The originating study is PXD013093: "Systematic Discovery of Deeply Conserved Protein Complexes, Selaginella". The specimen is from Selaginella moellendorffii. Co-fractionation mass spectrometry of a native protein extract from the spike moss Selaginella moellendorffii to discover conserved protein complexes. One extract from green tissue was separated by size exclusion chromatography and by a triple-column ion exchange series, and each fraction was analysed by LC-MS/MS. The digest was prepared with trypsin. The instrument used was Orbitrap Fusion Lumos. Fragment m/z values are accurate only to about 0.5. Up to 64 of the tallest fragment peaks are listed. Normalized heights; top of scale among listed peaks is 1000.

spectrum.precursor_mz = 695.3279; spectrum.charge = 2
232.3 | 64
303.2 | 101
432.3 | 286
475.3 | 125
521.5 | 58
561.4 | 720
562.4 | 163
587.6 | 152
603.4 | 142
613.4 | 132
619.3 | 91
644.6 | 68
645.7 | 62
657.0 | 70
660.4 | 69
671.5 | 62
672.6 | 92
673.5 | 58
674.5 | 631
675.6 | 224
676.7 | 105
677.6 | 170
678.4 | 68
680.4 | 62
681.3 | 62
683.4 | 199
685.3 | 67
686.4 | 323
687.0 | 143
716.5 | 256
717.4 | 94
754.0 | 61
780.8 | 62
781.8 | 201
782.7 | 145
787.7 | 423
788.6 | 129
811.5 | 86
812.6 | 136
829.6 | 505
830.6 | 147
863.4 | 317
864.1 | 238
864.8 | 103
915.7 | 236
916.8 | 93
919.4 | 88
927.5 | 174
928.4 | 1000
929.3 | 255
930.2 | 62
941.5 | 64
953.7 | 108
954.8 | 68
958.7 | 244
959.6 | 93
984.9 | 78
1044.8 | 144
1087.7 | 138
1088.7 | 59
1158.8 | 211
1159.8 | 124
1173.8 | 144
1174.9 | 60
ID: SEEEQLIEEAGR
Confidence: 99%
Not ruled out: none
Formula: C56H92N16O25; Calculated mass: 1388.6420 Da; Error: -0.5 ppm; Share of listed intensity explained: 58%; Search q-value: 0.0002; Measured neutral mass: 1388.641 Da
Peak annotations:
232.3 y2
303.2 y3
432.3 y4
561.4 y5
674.5 y6
787.7 y7
915.7 y8
1044.8 y9
1173.8 y10
587.6 y10++
475.3 b4
603.4 b5
716.5 b6
829.6 b7
958.7 b8
1087.7 b9
1158.8 b10
811.5 b7-H2O
812.6 b7-NH3
941.5 b8-NH3
686.4 parent-H2O++
562.4 y5 iso1
675.6 y6 iso1
717.4 b6 iso1
788.6 y7 iso1
830.6 b7 iso1
916.8 y8 iso1
959.6 b8 iso1
1088.7 b9 iso1
1159.8 b10 iso1
1174.9 y10 iso1